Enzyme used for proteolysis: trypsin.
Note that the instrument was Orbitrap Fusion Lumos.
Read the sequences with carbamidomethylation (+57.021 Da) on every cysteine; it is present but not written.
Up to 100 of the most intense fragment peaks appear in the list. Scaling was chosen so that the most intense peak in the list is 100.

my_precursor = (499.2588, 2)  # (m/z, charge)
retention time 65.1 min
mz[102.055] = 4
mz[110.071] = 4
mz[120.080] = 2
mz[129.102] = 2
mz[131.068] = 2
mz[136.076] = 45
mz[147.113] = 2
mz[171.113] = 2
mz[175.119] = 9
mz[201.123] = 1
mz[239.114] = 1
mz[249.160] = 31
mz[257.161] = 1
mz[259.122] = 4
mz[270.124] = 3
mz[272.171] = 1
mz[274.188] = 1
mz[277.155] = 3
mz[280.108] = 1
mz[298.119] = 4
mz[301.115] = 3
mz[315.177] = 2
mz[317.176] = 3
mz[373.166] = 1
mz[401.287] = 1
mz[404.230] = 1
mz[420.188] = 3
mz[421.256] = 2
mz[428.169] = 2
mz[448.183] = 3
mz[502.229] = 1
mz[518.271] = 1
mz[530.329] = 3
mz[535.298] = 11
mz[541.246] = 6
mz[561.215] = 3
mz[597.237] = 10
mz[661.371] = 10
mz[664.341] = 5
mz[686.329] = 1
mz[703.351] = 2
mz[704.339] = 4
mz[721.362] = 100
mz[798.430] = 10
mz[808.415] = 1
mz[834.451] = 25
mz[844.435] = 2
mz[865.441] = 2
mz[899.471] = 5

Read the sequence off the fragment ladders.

For precursor m/z 499.2588 and charge 2+: neutral mass 996.503 Da.

Stepping through the y ions from the C-terminus, beginning from water plus a proton (19.018):
y1 175.119: +156.101 = R
y2 274.188: +99.069 = V
y3 421.256: +147.068 = F
y4 535.298: +114.042 = N
y5 664.341: +129.043 = E
y6 721.362: +57.021 = G
y7 834.451: +113.089 = L/I
MH+ - last y ion: 163.06 = Y

Matched peptide: YLGENFVR. Calculated mass: 996.503 Da. Telling L from I takes more than these masses.

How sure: 0.99
Assignments: {"E immonium": 102.06, "F immonium": 120.08, "Y immonium": 136.08, "int LG": 171.11, "y1": 175.12, "a2": 249.16, "y2-17": 257.16, "y2": 274.19, "b2": 277.16, "int GEN": 301.12, "y3-17": 404.23, "y3": 421.26, "int GENF": 448.18, "y4-17": 518.27, "y4": 535.30, "y5": 664.34, "y6-18": 703.35, "y6-17": 704.34, "y6": 721.36, "y7": 834.45}